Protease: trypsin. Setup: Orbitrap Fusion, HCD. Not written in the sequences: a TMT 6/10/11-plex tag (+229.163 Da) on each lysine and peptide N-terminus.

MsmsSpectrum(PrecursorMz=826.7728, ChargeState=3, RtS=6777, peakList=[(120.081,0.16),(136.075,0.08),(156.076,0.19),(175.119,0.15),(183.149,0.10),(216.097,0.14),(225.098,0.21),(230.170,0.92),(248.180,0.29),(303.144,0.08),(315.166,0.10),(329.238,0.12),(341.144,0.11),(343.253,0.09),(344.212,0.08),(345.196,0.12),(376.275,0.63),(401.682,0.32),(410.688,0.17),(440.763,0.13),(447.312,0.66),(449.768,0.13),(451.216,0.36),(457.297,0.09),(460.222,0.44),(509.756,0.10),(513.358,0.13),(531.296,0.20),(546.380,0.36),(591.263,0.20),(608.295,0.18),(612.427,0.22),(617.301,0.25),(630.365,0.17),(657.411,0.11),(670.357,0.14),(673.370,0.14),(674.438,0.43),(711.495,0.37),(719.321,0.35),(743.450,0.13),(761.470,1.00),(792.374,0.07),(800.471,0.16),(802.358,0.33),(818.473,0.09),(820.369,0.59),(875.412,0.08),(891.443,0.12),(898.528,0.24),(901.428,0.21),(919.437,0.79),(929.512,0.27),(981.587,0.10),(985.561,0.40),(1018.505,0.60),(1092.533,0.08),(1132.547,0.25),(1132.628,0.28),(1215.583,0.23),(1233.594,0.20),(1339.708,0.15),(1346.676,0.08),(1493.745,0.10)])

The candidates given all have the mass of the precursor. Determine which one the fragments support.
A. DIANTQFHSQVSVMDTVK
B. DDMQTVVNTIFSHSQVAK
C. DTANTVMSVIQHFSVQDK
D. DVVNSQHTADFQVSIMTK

The peptide is DDMQTVVNTIFSHSQVAK (B).

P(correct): 0.99
Fragment matches: 120.081 imm(F) | 216.097 internal NT | 225.098 internal SH | 230.170 intact tag | 315.166 internal VNT | 345.196 b1 | 376.275 y1 | 440.763 y6-18^2+ | 447.312 y2 | 449.768 y6^2+ | 460.222 b2 | 546.380 y3 | 591.263 b3 | 657.411 y4-17 | 674.438 y4 | 719.321 b4 | 761.470 y5 | 792.374 a5 | 802.358 b5-18 | 820.369 b5 | 891.443 a6 | 898.528 y6 | 901.428 b6-18 | 919.437 b6 | 985.561 y7 | 1018.505 b7 | 1132.547 b8 | 1132.628 y8 | 1215.583 b9-18 | 1233.594 b9 | 1346.676 b10 | 1493.745 b11